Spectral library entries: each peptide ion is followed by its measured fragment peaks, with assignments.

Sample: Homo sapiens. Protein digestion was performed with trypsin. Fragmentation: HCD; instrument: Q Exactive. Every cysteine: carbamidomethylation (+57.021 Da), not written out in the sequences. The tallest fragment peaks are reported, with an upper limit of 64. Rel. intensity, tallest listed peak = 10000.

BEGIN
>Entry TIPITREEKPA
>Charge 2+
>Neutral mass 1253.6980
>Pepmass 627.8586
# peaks
mass=129.1023;height=742
mass=142.1226;height=370
mass=143.1178;height=283
mass=157.1337;height=151
mass=169.1335;height=319
mass=175.1190;height=222
mass=183.1493;height=1023 [int(IP-CO)]
mass=187.1078;height=8511 [y_2+]
mass=187.1440;height=10000 [a_2+]
mass=197.1287;height=201 [b_2-H2O+]
mass=211.1444;height=422 [int(IP)]
mass=215.1394;height=1337 [b_2+]
mass=234.1457;height=156
mass=240.1347;height=169
mass=312.1934;height=191 [b_3+]
mass=315.2025;height=269 [y_3+]
mass=327.1663;height=939
mass=354.2124;height=195
mass=418.7353;height=216
mass=427.7396;height=1013
mass=468.2939;height=167 [int(PITR)]
mass=476.2675;height=911
mass=485.2721;height=361
mass=511.7865;height=425 [y_9-H2O++]
mass=512.2822;height=432 [y_9-NH3++]
mass=520.7906;height=9419 [y_9++]
mass=535.2871;height=151
mass=597.3374;height=311 [int(PITRE)]
mass=644.3358;height=459
mass=726.3786;height=819 [int(PITREE)]
mass=729.3858;height=152 [y_6+]
mass=743.4067;height=369
mass=757.4173;height=226
mass=830.4368;height=773 [y_7+]
mass=837.4514;height=193
mass=854.4729;height=4504
mass=940.5118;height=303 [b_8+]
mass=943.5206;height=544 [y_8+]
mass=957.5467;height=295
mass=1023.5463;height=266 [y_9-NH3+]
mass=1040.5732;height=7930 [y_9+]
mass=1068.6045;height=1984 [b_9+]
END
ID confidence: high